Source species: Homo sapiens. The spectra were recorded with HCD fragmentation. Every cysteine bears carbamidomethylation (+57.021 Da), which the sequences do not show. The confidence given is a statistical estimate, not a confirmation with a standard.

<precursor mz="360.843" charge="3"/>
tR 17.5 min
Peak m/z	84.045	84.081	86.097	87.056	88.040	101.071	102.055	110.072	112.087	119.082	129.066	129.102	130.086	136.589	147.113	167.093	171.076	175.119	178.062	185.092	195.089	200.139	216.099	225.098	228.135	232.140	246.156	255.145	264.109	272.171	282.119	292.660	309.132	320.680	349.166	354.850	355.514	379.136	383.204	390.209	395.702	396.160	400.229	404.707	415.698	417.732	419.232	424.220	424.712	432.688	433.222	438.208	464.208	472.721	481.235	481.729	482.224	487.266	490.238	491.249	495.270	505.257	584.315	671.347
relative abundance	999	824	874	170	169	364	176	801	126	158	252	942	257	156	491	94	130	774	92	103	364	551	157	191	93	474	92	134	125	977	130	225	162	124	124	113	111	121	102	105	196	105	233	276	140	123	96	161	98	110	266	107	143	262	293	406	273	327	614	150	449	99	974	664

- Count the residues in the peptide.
  It has 10 residues.

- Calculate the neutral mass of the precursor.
  Neutral mass = 3 × (m/z − 1.00728) = 1079.507 Da.

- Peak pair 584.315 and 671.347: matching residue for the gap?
  Gap 87.032: serine (S), residue mass 87.032.

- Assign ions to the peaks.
  175.119 = y1 +R, 272.171 = y2 +P, 136.589 = y2^2, 400.229 = y3 +Q, 487.266 = y4 +S, 584.315 = y5 +P, 292.660 = y5^2, 671.347 = y6 +S, 404.707 = y7^2 +H, 433.222 = y8^2 +G, 490.238 = y9^2 +N, 216.099 = b2 +TN, 255.145 = y2-NH3, 383.204 = y3-NH3, 395.702 = y7-H2O^2, 481.235 = y9-H2O^2, 481.729 = y9-NH3^2, 167.093 = internal GH-CO, 185.092 = internal SP, 195.089 = internal GH, 225.098 = internal HS, 264.109 = internal GHS-H2O, 282.119 = internal GHS, 309.132 = internal NGH, 396.160 = internal NGHS, 84.045 = imm(Q-NH3), 87.056 = imm(N), 101.071 = imm(Q), 110.072 = imm(H), 112.087 = imm(R-NH3)

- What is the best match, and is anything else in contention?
  1. TNGHSPSQPR	0.99

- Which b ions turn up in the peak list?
  b2.